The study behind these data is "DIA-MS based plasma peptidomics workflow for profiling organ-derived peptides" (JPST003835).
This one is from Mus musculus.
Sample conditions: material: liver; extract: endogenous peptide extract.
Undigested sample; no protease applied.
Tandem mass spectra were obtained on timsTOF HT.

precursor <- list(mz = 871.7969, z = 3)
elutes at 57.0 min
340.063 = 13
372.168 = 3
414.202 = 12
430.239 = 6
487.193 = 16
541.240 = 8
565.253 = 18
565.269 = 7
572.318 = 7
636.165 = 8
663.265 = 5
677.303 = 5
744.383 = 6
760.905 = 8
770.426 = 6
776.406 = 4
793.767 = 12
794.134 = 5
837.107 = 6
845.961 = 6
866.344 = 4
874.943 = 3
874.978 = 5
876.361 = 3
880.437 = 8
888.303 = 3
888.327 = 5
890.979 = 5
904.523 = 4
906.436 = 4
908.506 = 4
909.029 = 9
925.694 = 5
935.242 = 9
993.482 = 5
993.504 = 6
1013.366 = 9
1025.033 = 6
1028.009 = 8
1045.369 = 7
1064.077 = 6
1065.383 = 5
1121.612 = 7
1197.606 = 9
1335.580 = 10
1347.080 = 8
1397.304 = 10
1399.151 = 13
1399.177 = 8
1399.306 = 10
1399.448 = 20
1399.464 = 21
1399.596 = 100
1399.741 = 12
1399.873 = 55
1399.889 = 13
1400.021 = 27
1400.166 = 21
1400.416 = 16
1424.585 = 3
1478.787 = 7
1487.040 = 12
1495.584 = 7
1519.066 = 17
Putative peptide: SFHDVYKFIRLLTSILDSSERS, probability 0.60
Interpreted peaks: y5 (565.253), b4 (487.193), y19^2 (1121.612), b14-NH3^2 (845.961), y18^2 (1064.077), y6-NH3 (663.265), y9 (993.482), y8 (906.436), b3 (372.168)